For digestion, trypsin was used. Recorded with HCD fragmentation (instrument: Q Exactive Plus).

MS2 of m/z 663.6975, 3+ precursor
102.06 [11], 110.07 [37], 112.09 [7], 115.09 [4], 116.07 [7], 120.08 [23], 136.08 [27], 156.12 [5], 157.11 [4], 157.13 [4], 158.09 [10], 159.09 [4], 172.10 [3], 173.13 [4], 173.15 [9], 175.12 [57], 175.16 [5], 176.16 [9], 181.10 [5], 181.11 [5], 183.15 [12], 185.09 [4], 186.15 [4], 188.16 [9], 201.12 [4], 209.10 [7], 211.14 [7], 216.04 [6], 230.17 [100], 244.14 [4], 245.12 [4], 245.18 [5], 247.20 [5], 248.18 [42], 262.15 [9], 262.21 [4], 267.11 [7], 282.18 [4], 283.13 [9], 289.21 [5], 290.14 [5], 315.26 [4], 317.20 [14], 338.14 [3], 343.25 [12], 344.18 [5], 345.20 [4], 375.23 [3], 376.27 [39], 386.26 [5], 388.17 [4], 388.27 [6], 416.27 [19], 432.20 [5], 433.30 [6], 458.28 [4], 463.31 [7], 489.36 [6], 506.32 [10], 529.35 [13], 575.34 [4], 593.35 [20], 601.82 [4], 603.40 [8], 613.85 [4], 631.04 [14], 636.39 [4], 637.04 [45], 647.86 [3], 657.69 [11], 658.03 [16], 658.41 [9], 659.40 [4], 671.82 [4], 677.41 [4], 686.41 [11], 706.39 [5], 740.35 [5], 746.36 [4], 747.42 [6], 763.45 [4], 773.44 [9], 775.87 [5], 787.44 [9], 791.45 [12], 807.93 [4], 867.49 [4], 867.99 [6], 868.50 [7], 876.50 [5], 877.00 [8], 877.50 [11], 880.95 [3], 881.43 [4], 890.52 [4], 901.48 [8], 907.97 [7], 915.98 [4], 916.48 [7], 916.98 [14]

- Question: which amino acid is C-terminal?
  Arginine, written R.

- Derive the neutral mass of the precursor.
  1988.071 Da, which is the difference m/z − 1.00728 multiplied by 3.

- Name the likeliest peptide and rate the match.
  (+229.16)-SVIEENIK(+229.16)Y(+79.97)ISR (confidence 99%)

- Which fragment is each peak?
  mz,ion
230.17,cleaved tag
175.12,y1
136.08,immonium Y
416.27,b2
658.03,p-NH3+++
317.20,b1
631.04,p-H3PO4+++
529.35,b3
657.69,p-H2O+++
102.06,immonium E
686.41,b8++
158.09,y1-NH3
787.44,b5
262.15,y2
901.48,b6
112.09,immonium R-NH3
216.04,immonium Y(ph)
388.27,a2
289.21,a1
601.82,y7++
245.12,y2-NH3
807.93,b9++
244.14,y2-H2O
157.11,y1-H2O
677.41,b8-H2O++
375.23,y3

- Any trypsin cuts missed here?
  1, namely after K8.

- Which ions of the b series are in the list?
  b1, b2, b3, b5, b6, b8 and b9.